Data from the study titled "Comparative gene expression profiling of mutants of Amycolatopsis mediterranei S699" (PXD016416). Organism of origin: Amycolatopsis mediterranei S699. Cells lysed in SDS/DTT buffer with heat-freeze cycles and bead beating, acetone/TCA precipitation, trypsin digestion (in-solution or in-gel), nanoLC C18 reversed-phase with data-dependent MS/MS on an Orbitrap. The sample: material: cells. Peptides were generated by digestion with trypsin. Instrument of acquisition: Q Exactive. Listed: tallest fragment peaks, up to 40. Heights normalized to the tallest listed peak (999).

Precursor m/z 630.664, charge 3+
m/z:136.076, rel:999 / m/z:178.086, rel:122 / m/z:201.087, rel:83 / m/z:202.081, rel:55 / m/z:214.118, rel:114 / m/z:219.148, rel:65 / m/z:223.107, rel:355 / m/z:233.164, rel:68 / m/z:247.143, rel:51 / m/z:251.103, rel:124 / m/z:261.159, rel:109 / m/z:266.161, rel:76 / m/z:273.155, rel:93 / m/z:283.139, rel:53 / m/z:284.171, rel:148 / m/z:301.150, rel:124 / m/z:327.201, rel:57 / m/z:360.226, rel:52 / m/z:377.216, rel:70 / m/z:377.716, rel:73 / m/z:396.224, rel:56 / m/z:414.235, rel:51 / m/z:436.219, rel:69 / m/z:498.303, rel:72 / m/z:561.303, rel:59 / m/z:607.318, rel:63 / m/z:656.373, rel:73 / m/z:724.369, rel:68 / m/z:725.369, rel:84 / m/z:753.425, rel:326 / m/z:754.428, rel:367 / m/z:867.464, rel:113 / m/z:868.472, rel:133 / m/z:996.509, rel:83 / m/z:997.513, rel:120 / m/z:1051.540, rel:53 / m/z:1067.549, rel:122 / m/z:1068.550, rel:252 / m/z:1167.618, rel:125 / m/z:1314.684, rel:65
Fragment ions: 284.171 = y2 +HK; 498.303 = y4 +TL; 656.373 = y6 +SA; 753.425 = y7 +P; 377.216 = y7++; 867.464 = y8 +N; 996.509 = y9 +E; 1067.549 = y10 +A; 251.103 = b2 +YS; 724.369 = b7; 266.161 = y2-H2O; 223.107 = a2; 201.087 = int(AE); 202.081 = int(SGG); 214.118 = int(GGV); 219.148 = int(FV-CO); 233.164 = int(LF-CO); 247.143 = int(FV); 261.159 = int(LF); 301.150 = int(SGGV); 327.201 = int(GGVL); 360.226 = int(VLF); 607.318 = int(PSATLH); 136.076 = Imm-Y
Hits:
1. YSGGVLFVAENPSATLHK [99%]
Molecular formula: C86H132N22O26 | Backbone bonds with an ion: 9 of 17 | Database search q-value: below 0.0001 | Protein: Proteasome subunit alpha (prcA, A0A9R0NZH2) | Species: Amycolatopsis mediterranei | Residues the ladder does not order: Y1-S2, G3-F7, S13-A14, T15-L16, H17-K18